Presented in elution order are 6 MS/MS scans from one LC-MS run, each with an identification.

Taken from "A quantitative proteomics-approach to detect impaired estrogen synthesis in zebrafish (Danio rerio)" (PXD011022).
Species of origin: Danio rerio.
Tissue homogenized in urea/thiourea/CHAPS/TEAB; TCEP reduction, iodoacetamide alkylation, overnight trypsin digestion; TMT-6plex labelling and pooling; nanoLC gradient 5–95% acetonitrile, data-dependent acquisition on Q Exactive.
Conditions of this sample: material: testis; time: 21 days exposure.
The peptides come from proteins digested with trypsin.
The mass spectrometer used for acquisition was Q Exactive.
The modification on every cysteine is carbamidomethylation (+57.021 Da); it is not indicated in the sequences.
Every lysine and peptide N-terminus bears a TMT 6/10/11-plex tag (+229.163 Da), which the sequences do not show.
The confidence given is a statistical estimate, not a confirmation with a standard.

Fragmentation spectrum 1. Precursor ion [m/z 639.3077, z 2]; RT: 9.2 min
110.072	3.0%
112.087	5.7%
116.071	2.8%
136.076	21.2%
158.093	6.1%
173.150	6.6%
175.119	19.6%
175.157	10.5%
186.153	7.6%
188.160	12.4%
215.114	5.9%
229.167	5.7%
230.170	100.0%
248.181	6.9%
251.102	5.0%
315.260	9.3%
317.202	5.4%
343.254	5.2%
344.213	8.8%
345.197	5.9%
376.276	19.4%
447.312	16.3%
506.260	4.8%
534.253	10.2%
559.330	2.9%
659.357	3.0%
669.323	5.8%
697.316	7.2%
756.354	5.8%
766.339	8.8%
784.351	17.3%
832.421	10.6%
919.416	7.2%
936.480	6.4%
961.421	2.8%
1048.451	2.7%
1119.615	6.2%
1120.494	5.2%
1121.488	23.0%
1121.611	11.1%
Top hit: SGCYSYVGR (confidence 99%)
Share of listed intensity explained: 53%
Bonds covered: 5 of 8
Interpreted peaks: 112.087 [imm(R-NH3)], 136.076 [imm(Y)], 158.093 [y1-NH3], 175.119 [y1], 215.114 [y2-NH3], 230.170 [tag ion], 317.202 [b1], 506.260 [a3], 534.253 [b3], 669.323 [a4], 697.316 [b4], 756.354 [a5], 766.339 [b5-H2O], 784.351 [b5], 961.421 [y8]

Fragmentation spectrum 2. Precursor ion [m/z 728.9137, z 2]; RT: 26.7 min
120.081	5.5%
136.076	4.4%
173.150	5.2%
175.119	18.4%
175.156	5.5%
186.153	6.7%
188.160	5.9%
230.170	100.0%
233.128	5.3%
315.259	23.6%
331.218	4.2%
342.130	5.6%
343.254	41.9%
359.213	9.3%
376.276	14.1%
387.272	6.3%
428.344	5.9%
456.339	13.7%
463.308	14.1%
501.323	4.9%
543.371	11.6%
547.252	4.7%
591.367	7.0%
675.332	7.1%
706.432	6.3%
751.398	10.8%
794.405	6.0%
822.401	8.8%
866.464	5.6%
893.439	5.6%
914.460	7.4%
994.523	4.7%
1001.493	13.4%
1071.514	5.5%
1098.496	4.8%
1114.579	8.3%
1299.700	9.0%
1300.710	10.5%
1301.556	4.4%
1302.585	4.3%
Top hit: LISYCQSK (confidence 99%)
Share of listed intensity explained: 66%
Bonds covered: 7 of 7
Taxon: Danio rerio
Interpreted peaks: 136.076 [imm(Y)], 230.170 [tag ion], 315.259 [a1], 343.254 [b1], 376.276 [y1], 428.344 [a2], 456.339 [b2], 463.308 [y2], 543.371 [b3], 591.367 [y3], 706.432 [b4], 751.398 [y4], 866.464 [b5], 914.460 [y5], 994.523 [b6], 1001.493 [y6], 1114.579 [y7]

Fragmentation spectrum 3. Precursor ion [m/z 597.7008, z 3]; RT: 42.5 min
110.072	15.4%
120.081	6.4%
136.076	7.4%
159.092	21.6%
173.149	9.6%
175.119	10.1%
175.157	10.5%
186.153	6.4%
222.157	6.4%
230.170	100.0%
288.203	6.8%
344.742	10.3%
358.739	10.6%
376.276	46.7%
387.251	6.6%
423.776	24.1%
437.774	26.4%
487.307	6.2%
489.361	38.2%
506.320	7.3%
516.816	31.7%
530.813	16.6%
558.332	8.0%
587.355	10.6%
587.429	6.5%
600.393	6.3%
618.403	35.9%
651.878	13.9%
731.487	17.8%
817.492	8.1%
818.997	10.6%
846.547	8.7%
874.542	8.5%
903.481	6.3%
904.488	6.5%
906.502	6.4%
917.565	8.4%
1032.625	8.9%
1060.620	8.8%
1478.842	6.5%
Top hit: KEGTWIELK (confidence 99%)
Share of listed intensity explained: 66%
Bonds covered: 8 of 8
Taxon: Danio rerio
Interpreted peaks: 159.092 [imm(W)], 230.170 [tag ion], 358.739 [b2 2+], 376.276 [y1], 387.251 [b3 2+], 437.774 [b4 2+], 489.361 [y2], 530.813 [b5 2+], 587.355 [b6 2+], 587.429 [b1], 600.393 [y3-H2O], 618.403 [y3], 651.878 [b7 2+], 731.487 [y4], 846.547 [a4], 874.542 [b4], 917.565 [y5], 1032.625 [a5], 1060.620 [b5]

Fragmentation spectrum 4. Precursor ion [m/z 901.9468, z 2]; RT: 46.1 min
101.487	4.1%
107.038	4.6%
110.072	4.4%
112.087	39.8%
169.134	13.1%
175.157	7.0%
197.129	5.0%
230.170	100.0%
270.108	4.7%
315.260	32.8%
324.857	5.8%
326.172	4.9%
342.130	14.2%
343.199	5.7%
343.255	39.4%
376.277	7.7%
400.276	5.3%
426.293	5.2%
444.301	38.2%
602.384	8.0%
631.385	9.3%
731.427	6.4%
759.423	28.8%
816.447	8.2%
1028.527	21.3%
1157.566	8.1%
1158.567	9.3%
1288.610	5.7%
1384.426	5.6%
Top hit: ITWEGPNEM(ox)PVER (confidence 90%)
Share of listed intensity explained: 69%
Bonds covered: 4 of 12
Taxon: Danio rerio
Interpreted peaks: 112.087 [imm(R-NH3)], 230.170 [tag ion], 315.260 [a1], 326.172 [int PVE], 343.255 [b1], 426.293 [b2-H2O], 444.301 [b2], 602.384 [a3], 731.427 [a4], 759.423 [b4], 816.447 [b5]

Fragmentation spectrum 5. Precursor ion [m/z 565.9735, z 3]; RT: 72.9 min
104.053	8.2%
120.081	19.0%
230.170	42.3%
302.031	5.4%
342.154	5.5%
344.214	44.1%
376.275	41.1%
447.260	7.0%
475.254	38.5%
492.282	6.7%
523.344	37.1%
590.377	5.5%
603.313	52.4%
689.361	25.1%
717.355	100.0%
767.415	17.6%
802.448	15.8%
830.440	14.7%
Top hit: NMQNLVEDFK (confidence 99%)
Share of listed intensity explained: 95%
Bonds covered: 8 of 9
Taxon: Danio rerio
Interpreted peaks: 104.053 [imm(M)], 120.081 [imm(F)], 230.170 [tag ion], 344.214 [b1], 376.275 [y1], 447.260 [a2], 475.254 [b2], 523.344 [y2], 603.313 [b3], 689.361 [a4], 717.355 [b4], 767.415 [y4], 802.448 [a5], 830.440 [b5]

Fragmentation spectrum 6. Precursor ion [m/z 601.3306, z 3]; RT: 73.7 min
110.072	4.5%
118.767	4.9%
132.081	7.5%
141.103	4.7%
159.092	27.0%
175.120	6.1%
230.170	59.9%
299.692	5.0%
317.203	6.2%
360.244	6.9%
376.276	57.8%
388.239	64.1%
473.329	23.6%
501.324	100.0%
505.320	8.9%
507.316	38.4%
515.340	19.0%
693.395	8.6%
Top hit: SAIPPAVDEWMK (confidence 99%)
Share of listed intensity explained: 87%
Bonds covered: 6 of 11
Taxon: Danio rerio
Interpreted peaks: 159.092 [imm(W)], 230.170 [tag ion], 317.203 [b1], 360.244 [a2], 376.276 [y1], 388.239 [b2], 473.329 [a3], 501.324 [b3], 507.316 [y2], 693.395 [y3]